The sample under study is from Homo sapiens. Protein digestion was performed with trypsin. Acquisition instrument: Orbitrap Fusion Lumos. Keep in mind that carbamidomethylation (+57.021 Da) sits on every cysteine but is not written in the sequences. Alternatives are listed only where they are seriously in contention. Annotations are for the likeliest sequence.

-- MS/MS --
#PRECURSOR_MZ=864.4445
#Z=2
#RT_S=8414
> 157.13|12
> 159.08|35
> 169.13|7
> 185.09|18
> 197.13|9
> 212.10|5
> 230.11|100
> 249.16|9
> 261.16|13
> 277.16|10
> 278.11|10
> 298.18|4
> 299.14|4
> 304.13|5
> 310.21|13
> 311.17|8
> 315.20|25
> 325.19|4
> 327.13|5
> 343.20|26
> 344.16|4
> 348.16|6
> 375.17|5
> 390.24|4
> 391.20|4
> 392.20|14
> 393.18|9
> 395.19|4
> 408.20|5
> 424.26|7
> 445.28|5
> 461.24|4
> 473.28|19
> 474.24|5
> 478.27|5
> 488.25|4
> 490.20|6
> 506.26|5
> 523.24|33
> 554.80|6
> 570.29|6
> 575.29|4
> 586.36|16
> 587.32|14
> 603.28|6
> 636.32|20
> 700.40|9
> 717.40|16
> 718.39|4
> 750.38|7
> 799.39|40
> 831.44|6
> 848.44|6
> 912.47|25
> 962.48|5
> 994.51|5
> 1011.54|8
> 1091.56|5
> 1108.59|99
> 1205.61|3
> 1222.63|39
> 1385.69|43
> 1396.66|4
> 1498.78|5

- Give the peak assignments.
  261.16 = y2, 392.20 = y3, 523.24 = y4, 636.32 = y5, 799.39 = y6, 912.47 = y7, 1011.54 = y8, 1108.59 = y9, 554.80 = y9^2, 1222.63 = y10, 1385.69 = y11, 1498.78 = y12, 159.08 = b2, 230.11 = b3, 343.20 = b4, 506.26 = b5, 375.17 = y3-NH3, 994.51 = y8-NH3, 1091.56 = y9-NH3, 1205.61 = y10-NH3, 212.10 = b3-H2O, 325.19 = b4-H2O, 488.25 = b5-H2O, 603.28 = b6-NH3, 315.20 = a4, 478.27 = a5, 169.13 = int(PV-CO), 197.13 = int(PV), 249.16 = int(IY-CO), 277.16 = int(IY), 278.11 = int(YN), 310.21 = int(PVI), 311.17 = int(NPV), 390.24 = int(IYI), 391.20 = int(IYN), 408.20 = int(YIM), 424.26 = int(NPVI), 473.28 = int(PVIY), 474.24 = int(YNPV), 586.36 = int(PVIYI), 717.40 = int(PVIYIM)

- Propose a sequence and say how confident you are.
  SAAIYNPVIYIMMNK
Confidence: 99%
Not ruled out: none found

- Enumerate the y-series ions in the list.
  y2, y3, y4, y5, y6, y7, y8, y9, y10, y11 and y12.